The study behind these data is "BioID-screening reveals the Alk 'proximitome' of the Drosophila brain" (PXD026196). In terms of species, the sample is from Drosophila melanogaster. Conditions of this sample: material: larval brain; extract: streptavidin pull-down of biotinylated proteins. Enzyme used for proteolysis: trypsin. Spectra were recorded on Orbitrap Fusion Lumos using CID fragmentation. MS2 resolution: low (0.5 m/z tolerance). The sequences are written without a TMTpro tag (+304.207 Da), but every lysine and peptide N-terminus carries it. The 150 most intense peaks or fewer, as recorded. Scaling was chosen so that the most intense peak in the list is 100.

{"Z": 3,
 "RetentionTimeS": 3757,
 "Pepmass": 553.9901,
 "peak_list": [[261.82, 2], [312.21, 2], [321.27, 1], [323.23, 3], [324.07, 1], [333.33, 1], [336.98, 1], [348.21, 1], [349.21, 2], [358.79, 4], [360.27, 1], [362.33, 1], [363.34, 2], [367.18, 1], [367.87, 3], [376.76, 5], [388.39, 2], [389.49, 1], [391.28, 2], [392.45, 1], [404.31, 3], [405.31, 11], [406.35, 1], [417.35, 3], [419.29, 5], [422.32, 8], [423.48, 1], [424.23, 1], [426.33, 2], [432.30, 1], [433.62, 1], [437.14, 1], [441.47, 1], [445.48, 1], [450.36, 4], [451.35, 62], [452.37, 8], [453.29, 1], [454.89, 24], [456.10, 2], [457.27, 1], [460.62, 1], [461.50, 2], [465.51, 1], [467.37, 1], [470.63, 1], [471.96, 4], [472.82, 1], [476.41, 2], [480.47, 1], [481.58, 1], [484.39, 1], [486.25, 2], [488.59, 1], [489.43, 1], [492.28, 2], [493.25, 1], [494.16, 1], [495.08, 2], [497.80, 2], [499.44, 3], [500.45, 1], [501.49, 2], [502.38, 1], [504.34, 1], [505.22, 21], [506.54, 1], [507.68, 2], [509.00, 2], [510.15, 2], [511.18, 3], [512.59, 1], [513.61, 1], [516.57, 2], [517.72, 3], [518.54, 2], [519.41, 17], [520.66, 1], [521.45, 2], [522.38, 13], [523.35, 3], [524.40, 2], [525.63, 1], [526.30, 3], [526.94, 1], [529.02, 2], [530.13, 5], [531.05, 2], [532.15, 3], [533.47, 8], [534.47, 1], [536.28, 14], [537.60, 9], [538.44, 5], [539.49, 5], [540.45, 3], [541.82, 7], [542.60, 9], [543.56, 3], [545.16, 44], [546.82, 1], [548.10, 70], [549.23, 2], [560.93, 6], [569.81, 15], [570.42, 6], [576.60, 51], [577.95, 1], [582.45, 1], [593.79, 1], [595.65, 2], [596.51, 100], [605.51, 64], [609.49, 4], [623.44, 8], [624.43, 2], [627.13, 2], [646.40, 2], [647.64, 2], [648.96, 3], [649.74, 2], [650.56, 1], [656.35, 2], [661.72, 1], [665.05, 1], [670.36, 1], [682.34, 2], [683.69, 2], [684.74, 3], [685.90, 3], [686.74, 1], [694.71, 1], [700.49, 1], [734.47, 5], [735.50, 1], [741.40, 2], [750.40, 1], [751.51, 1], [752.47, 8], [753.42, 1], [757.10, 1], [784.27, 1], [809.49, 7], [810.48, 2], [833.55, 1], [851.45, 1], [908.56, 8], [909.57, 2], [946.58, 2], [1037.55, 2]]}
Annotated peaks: 376.76 y4++ | 405.31 b4++ | 451.35 y1 | 452.37 y1 M+1 | 454.89 b5++ | 519.41 b6++ | 522.38 y2 | 523.35 y2 M+1 | 548.10 precursor-H2O+++ | 569.81 b7++ | 596.51 b8-H2O++ | 605.51 b8++ | 623.44 y3 | 624.43 y3 M+1 | 646.40 b3 | 734.47 y4-H2O | 735.50 y4-H2O M+1 | 752.47 y4 | 753.42 y4 M+1 | 809.49 b4 | 810.48 b4 M+1 | 908.56 b5 | 909.57 b5 M+1 | 1037.55 b6
Call: LNNYVETAK (prob. 99%)
Molecular formula: C62[13C]14H124N14[15N]4O22; Precursor mass error: -0.2 ppm; Matched intensity: 53%